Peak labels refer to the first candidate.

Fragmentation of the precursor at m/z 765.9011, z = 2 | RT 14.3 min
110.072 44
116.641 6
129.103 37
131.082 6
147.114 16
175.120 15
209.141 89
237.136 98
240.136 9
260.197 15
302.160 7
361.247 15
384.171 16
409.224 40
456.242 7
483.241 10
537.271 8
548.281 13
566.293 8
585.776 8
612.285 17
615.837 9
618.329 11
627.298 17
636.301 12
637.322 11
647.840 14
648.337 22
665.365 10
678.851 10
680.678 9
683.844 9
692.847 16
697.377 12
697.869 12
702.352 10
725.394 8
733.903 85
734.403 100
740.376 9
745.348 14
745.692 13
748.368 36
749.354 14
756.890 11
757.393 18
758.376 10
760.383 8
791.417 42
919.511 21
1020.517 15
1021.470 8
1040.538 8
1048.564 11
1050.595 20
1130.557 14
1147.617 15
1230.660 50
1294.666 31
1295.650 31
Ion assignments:
147.114 y(1)
260.197 y(2)
361.247 y(3)
791.417 y(7)
919.511 y(8)
1048.564 y(9)
1147.617 y(10)
1294.666 y(11)
647.840 y(11)(2+)
697.377 y(12)(2+)
237.136 b(2)
384.171 b(3)
483.241 b(4)
612.285 b(5)
740.376 b(6)
585.776 b(10)(2+)
636.301 b(11)(2+)
692.847 b(12)(2+)
129.103 y(1)-H2O
1230.660 y(11)-CH4SO
615.837 y(11)-CH4SO(2+)
665.365 y(12)-CH4SO(2+)
548.281 b(5)-CH4SO
627.298 b(11)-H2O(2+)
683.844 b(12)-H2O(2+)
209.141 a(2)
733.903 precursor-CH4SO(2+)
756.890 precursor-H2O(2+)
757.393 precursor-NH3(2+)
110.072 immonium H
648.337 y(11)(2+) iso1
734.403 precursor-CH4SO(2+) iso1
Likeliest peptide: HVM[Oxidation]VEKPMAMTLK
Probability correct: 0.99
PTMs: oxidation on M3
Chemical formula: C66H115N17O18S3
Cleavages seen: 9 of 12
Source protein: Myo-inositol 2-dehydrogenase (DEACI_0262, A0A8S0XAA5)
Position in protein: 96-108
Measured neutral mass: 1529.788 Da

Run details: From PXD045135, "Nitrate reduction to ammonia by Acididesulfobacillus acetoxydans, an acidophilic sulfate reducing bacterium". This one is from Acididesulfobacillus acetoxydans. The sample: strain: DSM 29876; material: cells; medium: anoxic basal medium with glycerol and yeast extract; time: mid-exponential phase; treatment: nitrate as electron acceptor (20 mM nitrate). Proteins were digested with trypsin. Setup: Orbitrap Exploris 480, HCD.